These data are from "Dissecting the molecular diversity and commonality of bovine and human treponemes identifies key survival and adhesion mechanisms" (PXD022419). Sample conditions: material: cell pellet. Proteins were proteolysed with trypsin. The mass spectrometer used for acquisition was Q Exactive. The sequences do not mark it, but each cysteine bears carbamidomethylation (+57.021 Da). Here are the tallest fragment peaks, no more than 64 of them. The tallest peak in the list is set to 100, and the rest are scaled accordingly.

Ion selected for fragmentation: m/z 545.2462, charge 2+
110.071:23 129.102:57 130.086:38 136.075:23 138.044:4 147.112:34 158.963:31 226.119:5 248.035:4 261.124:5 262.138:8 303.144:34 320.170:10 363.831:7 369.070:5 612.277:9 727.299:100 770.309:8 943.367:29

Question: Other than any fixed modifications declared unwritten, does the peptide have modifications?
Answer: No, nothing to report.

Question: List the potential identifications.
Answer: YRYEDTDK
Certainty: secure, 99%

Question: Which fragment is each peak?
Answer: b5 727.30 | y1-H2O 129.10 | y1-NH3 130.09 | y1 147.11 | b2-NH3 303.14 | b7 943.37 | imm Y 136.08 | b2 320.17 | b4 612.28 | y2 262.14 | y6 770.31